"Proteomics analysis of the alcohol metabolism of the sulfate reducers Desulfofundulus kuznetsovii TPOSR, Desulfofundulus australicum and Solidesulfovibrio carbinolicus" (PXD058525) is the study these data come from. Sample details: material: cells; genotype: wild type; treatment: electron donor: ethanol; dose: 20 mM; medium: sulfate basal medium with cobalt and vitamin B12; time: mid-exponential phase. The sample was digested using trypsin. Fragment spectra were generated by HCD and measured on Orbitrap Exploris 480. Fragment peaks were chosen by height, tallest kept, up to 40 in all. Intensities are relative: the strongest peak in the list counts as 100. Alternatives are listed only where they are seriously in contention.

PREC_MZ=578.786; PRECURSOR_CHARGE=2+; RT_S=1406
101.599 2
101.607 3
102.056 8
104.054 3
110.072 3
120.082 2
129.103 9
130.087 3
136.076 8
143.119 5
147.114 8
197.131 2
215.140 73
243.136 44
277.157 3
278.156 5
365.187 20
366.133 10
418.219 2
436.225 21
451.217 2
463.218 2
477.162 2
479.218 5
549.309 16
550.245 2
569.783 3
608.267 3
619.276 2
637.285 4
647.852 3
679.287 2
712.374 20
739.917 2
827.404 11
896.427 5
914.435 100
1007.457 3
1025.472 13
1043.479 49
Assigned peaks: 914.44 -> y(8) | 215.14 -> a(2) | 1043.48 -> y(9) | 243.14 -> b(2) | 436.23 -> y(4) | 712.37 -> y(6) | 365.19 -> y(3) | 549.31 -> y(5) | 1025.47 -> y(9)-H2O | 827.40 -> y(7) | 366.13 -> int(SDY) | 129.10 -> y(1)-H2O | 136.08 -> imm. Y | 147.11 -> y(1) | 102.06 -> imm. E | 278.16 -> y(2) | 479.22 -> int(SDYL) | 896.43 -> y(8)-H2O | 569.78 -> parent-H2O²⁺ | 130.09 -> y(1)-NH3 | 104.05 -> imm. M | 277.16 -> int(YL) | 418.22 -> y(4)-H2O
Putative IDs:
- IESDYLASMK | confident, 99%
Modifications: none | Formula: C50H81N11O18S | Calculated mass: 1155.5482 Da | Backbone bonds with an ion: 9 of 9 | Protein: Glutamyl-tRNA amidotransferase (C3Y92_09885, A0A4P6HLE9) | Location: 7-16 | Observed mass: 1155.557 Da | Order not fixed by the main ion series: none